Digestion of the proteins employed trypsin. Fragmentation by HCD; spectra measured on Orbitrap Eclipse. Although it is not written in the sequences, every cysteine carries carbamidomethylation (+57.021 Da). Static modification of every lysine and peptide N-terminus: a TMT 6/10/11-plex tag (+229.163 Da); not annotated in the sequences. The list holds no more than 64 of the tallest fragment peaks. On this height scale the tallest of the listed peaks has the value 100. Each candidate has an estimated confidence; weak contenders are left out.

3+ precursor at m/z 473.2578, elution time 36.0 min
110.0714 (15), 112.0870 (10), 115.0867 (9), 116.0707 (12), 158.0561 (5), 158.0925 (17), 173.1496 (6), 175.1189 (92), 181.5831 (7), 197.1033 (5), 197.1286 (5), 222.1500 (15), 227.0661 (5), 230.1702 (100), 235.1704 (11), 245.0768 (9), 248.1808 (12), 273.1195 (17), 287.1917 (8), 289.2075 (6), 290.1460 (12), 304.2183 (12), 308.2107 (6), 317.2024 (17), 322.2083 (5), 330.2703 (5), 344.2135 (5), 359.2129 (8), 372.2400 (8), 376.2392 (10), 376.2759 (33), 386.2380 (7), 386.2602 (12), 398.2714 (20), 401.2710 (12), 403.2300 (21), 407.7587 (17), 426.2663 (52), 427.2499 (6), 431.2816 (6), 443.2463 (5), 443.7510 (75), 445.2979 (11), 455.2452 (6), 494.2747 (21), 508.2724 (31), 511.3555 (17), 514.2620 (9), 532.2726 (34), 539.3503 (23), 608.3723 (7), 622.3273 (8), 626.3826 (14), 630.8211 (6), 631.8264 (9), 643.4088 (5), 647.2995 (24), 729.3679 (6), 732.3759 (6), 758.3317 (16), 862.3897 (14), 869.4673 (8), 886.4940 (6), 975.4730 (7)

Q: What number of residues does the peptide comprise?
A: Its length is 10 residues.

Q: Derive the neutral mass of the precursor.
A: 1416.752 Da, which is the difference m/z − 1.00728 multiplied by 3.

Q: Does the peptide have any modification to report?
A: The answer is no.

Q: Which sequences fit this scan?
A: GRLSQDEIDR
Estimated probability: 99%

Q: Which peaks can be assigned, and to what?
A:
* 112.0870 = imm(R-NH3)
* 158.0925 = y1-NH3
* 175.1189 = y1
* 222.1500 = b2(2+)
* 227.0661 = int. DE-H2O
* 230.1702 = whole tag
* 245.0768 = int. DE
* 273.1195 = y2-NH3
* 287.1917 = b1
* 290.1460 = y2
* 322.2083 = b4(2+)
* 386.2380 = b5(2+)
* 403.2300 = y3
* 426.2663 = b2-NH3
* 443.7510 = b6(2+)
* 508.2724 = b7(2+)
* 514.2620 = y4-H2O
* 532.2726 = y4
* 539.3503 = b3-NH3
* 622.3273 = b9(2+)
* 626.3826 = b4-NH3
* 643.4088 = b4
* 647.2995 = y5
* 758.3317 = y6-NH3
* 862.3897 = y7
* 869.4673 = b6-NH3
* 886.4940 = b6
* 975.4730 = y8

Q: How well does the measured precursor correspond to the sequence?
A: Referenced to the computed m/z of 473.2581, the error is -0.6 ppm.